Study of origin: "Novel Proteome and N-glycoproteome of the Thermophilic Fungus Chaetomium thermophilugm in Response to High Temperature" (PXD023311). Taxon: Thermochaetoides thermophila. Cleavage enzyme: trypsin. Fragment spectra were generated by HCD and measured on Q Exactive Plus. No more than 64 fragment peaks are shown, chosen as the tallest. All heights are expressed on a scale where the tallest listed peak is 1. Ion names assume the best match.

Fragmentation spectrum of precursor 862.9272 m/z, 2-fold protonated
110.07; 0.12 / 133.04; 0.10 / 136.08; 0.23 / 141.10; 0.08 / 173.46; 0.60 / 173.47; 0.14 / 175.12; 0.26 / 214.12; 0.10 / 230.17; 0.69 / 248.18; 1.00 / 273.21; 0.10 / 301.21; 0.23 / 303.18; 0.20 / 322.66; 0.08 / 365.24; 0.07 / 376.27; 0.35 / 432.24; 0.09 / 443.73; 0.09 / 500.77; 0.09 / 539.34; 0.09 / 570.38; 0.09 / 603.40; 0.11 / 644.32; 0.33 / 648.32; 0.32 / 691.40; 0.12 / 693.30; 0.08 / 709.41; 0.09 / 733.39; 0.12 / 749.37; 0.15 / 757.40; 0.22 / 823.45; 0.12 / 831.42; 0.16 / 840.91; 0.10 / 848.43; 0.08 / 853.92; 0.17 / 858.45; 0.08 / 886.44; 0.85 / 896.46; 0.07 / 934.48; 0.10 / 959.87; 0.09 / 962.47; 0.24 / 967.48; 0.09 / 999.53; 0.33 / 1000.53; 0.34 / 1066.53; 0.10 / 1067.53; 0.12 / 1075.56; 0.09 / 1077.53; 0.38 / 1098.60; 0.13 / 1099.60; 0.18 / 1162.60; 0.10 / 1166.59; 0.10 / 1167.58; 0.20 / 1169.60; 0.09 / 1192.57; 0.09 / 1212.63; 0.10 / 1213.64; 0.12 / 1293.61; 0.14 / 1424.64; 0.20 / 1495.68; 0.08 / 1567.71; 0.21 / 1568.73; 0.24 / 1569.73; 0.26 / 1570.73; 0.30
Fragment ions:
mz,ion
175.12,y(1)
303.18,y(2)
1077.53,y(9)
1192.57,y(10)
1293.61,y(11)
1424.64,y(12)
301.21,b(1)
432.24,b(2)
648.32,b(4)
749.37,b(5)
848.43,b(6)
962.47,b(7)
1075.56,b(8)
1162.60,b(9)
273.21,a(1)
934.48,a(7)
853.92,precursor-H2O^2
230.17,tag ion
Best match: (tmt)-AMTDTVNLSMEQR (confidence 99%)
Modifications: a TMT 6/10/11-plex tag on the N-terminus
Error: -2.2 ppm
Backbone bonds with an ion: 11 of 12
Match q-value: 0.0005
Protein's organism: Chaetomium thermophilum
Measured neutral mass: 1723.840 Da
Residues whose order the peaks leave open: M10-E11